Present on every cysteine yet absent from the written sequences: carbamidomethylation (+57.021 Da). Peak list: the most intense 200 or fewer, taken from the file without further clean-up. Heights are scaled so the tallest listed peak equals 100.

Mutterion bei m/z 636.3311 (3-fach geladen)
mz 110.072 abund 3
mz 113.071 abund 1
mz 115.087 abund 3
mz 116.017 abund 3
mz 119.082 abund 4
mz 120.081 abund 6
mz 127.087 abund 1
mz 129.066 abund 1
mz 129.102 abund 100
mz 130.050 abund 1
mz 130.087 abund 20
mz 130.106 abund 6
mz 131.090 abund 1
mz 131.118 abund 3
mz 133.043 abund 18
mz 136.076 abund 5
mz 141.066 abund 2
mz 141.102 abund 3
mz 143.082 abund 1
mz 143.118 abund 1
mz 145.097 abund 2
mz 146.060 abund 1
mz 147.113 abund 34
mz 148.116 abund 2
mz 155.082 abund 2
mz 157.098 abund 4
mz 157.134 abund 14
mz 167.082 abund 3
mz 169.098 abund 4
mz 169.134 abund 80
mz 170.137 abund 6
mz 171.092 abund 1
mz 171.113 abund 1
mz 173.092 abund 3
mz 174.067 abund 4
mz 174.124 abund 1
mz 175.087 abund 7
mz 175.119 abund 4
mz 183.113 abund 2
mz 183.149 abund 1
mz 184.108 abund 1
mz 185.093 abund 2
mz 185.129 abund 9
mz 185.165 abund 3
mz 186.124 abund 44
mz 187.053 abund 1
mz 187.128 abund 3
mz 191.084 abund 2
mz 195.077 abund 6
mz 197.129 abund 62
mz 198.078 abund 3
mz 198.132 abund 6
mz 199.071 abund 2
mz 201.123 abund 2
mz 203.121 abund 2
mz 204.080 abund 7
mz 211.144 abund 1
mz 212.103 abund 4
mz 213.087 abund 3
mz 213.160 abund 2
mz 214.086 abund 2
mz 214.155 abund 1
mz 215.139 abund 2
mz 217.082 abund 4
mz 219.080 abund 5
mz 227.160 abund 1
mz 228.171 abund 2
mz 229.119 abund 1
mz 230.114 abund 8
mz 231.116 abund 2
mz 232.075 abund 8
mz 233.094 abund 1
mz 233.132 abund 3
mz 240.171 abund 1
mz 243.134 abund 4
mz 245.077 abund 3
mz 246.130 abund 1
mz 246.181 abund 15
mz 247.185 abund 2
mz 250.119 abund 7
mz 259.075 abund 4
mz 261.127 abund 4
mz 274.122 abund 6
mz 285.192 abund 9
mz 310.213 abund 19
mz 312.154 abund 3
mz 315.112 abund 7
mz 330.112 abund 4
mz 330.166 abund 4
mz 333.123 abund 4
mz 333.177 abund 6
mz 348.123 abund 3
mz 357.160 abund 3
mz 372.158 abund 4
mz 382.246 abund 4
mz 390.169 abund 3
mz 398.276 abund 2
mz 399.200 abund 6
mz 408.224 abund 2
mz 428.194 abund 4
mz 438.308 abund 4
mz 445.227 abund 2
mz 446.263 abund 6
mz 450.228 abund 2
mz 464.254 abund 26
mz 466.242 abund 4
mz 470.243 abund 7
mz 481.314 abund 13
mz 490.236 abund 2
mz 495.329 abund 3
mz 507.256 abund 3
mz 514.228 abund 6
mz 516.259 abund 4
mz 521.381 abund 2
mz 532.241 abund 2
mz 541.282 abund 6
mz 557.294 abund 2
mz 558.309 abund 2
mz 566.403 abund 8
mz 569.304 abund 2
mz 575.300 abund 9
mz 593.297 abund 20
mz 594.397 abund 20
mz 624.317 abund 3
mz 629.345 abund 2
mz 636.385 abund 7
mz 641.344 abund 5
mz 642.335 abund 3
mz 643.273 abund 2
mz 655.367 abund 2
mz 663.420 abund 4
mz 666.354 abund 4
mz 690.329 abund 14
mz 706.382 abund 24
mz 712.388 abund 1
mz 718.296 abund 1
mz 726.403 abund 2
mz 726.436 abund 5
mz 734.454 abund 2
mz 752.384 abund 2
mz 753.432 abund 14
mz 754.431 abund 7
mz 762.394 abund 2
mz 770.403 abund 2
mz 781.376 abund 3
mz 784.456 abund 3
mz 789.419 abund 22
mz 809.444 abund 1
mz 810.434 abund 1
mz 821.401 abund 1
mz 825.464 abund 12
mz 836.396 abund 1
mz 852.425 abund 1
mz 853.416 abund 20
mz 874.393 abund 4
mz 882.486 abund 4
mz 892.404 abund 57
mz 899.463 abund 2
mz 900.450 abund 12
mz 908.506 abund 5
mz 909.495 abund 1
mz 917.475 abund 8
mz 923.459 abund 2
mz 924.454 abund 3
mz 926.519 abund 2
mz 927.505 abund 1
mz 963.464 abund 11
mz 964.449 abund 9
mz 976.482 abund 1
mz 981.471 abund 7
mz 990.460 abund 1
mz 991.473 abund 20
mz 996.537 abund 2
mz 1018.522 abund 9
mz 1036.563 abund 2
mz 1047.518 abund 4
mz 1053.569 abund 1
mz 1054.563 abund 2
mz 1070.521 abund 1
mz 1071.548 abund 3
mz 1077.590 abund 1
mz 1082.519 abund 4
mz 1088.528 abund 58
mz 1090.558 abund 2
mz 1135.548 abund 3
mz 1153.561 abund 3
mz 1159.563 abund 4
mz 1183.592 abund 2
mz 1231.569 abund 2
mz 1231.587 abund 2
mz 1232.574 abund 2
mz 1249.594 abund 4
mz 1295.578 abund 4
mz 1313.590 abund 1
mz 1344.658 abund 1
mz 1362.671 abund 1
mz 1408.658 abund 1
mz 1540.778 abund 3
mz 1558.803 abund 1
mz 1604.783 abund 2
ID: VGKPVICATQM[Oxidation]LESMVK
Assignment confidence: secure, 99%
Modifications: oxidation on M11
Error: -0.6 ppm
Share of listed intensity explained: 41%
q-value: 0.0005
From protein: Pyruvate kinase (LOC118281561, A0A2H1V6Z8)
Stretches of unproven order: V1-G2, S14-M15
Labelled peaks: 129.102 [a2] | 130.087 [y1-NH3] | 130.106 [a2 isotope] | 131.090 [y1-NH3 isotope] | 133.043 [imm. C(cam)] | 147.113 [y1] | 148.116 [y1 isotope] | 157.098 [b2] | 183.113 [b4-NH3^2+] | 228.171 [y2-H2O] | 246.181 [y2] | 247.185 [y2 isotope] | 285.192 [b3] | 310.213 [internal PVI] | 312.154 [internal LES-H2O] | 315.112 [internal CAT-H2O] | 330.112 [internal ESM-H2O] | 330.166 [internal LES] | 333.123 [internal CAT] | 348.123 [internal ESM] | 372.158 [internal M[Oxidation]LE-H2O] | 382.246 [b4] | 390.169 [internal M[Oxidation]LE] | 438.308 [internal KPVI] | 464.254 [y4] | 470.243 [internal PVIC] | 481.314 [b5] | 490.236 [internal TQM[Oxidation]L] | 541.282 [internal PVICA] | 566.403 [a6] | 593.297 [y5] | 594.397 [b6] | 706.382 [y6] | 789.419 [y7-CH4SO] | 825.464 [b8] | 836.396 [y7-NH3] | 853.416 [y7] | 908.506 [b9-H2O] | 909.495 [b9-NH3] | 917.475 [y8-CH4SO] | 926.519 [b9] | 963.464 [y8-H2O] | 964.449 [y8-NH3] | 981.471 [y8] | 1018.522 [y9-CH4SO] | 1036.563 [b10-H2O] | 1054.563 [b10] | 1082.519 [y9] | 1135.548 [y10-H2O] | 1153.561 [y10] | 1183.592 [b11-H2O] | 1249.594 [y11-CH4SO] | 1295.578 [y11-H2O] | 1313.590 [y11] | 1362.671 [y12-CH4SO] | 1408.658 [y12-H2O] | 1558.803 [y14-CH4SO] | 1604.783 [y14-H2O]

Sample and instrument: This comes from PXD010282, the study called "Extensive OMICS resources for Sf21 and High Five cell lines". Species in the dataset: Spodoptera frugiperda and Trichoplusia ni. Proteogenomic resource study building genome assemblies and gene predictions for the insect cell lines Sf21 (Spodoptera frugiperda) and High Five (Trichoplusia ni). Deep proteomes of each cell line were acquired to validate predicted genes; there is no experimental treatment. Conditions of this sample: strain: Sf21; material: cells; extract: tryptic peptides, high pH reversed-phase prefractionated; method: MaxQuant Andromeda peak list, HCD FTMS. Proteolysis: trypsin. Multiply charged fragments may be listed at their singly charged m/z, since the data were charge-deconvoluted.